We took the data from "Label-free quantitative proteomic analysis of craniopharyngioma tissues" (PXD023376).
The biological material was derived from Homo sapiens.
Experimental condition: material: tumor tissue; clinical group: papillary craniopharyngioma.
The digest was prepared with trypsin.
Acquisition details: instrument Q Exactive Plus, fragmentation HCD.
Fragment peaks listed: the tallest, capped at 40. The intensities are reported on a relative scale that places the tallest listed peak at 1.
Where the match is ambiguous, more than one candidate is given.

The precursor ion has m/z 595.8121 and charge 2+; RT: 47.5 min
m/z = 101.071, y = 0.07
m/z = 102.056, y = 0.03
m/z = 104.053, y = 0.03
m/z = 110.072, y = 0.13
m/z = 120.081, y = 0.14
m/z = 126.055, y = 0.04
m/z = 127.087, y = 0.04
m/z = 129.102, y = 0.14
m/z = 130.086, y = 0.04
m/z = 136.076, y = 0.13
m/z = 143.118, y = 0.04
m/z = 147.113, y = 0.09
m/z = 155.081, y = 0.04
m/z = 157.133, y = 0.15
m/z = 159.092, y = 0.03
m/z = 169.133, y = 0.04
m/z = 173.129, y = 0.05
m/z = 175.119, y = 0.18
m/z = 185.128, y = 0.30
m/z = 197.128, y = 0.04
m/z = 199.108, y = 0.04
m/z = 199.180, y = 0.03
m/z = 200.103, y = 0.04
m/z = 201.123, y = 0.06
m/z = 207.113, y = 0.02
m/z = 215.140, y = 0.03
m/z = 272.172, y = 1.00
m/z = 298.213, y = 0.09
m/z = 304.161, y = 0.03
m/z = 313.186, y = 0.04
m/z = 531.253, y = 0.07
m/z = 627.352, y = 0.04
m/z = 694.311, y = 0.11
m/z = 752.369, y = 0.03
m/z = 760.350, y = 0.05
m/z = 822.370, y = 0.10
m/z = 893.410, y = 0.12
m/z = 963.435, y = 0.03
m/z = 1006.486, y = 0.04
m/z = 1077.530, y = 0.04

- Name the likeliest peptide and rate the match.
  #1 IALAQYSGDPR - almost certain

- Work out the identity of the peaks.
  [(101.071, "imm Q"), (136.076, "imm Y"), (157.133, "a2"), (175.119, "y1"), (185.128, "b2"), (200.103, "internal AQ"), (272.172, "y2"), (298.213, "b3"), (313.186, "internal LAQ"), (531.253, "y5"), (694.311, "y6"), (822.370, "y7"), (893.410, "y8"), (1006.486, "y9"), (1077.530, "y10")]

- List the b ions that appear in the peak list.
  b2 and b3.

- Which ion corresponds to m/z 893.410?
  It is y8 at m/z 893.410: the last 8 residues (AQYSGDPR), charge 1+.